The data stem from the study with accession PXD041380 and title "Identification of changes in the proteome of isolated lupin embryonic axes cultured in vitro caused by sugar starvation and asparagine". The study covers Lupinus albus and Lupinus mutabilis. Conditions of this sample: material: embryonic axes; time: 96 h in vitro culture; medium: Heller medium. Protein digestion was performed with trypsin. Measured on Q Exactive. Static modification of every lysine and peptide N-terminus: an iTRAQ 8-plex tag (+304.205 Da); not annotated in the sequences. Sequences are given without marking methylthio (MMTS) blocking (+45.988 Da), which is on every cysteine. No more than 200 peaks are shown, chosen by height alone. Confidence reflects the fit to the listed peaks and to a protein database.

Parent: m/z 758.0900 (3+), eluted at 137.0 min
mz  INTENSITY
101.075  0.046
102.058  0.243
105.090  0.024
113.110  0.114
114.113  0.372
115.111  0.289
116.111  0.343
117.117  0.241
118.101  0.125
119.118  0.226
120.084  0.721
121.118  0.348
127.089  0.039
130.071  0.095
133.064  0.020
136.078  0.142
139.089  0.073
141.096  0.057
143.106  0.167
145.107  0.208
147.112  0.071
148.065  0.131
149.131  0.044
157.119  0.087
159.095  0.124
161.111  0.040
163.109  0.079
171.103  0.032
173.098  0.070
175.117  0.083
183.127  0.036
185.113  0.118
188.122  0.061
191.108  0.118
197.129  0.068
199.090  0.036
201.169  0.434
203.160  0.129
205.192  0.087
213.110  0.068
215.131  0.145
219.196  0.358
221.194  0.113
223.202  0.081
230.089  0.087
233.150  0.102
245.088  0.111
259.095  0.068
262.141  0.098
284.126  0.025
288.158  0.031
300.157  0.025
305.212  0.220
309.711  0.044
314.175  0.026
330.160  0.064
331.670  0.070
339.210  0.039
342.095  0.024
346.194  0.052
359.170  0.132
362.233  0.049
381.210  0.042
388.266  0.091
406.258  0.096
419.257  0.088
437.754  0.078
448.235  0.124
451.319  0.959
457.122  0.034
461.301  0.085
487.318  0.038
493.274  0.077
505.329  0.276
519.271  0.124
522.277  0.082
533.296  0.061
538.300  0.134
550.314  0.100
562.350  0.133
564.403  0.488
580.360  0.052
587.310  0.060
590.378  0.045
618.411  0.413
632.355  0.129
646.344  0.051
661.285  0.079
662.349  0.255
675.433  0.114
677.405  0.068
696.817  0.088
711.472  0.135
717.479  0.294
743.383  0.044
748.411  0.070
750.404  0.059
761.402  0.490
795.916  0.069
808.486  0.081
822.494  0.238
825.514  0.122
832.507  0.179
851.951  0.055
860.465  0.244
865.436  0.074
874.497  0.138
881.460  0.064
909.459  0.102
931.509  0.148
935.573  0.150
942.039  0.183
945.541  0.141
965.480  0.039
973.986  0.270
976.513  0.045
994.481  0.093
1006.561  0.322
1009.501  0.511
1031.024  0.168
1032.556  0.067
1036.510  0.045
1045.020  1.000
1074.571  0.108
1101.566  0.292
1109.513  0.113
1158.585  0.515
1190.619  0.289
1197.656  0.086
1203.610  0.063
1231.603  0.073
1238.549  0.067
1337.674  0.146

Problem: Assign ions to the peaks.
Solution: reporter ion 113.110, reporter ion 114.113, reporter ion 115.111, reporter ion 116.111, reporter ion 117.117, reporter ion 119.118, reporter ion 121.118, whole tag 305.212, b_1 406.258, b_2-H2O 487.318, b_2 505.329, b_3 618.411, b_4 717.479, y_4 822.494, b_5 832.507, y_5 935.573, b_11²⁺ 942.039, b_12²⁺ 1006.561, b_8 1190.619, y_7 1197.656, b_9 1337.674

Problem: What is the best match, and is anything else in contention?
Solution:
1. TVLVDNEDFLKELE | confident

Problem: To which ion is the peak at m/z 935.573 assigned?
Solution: For m/z 935.573, the assignment is y_5: the last 5 residues (LKELE), charge 1+.

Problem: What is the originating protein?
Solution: Lactoylglutathione lyase (Lalb_Chr20g0118731, A0A6A4NH67, Lupinus albus), residues 274 to 287 (other genes whose proteins hold it: 2).

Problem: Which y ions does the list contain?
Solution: y4, y5 and y7.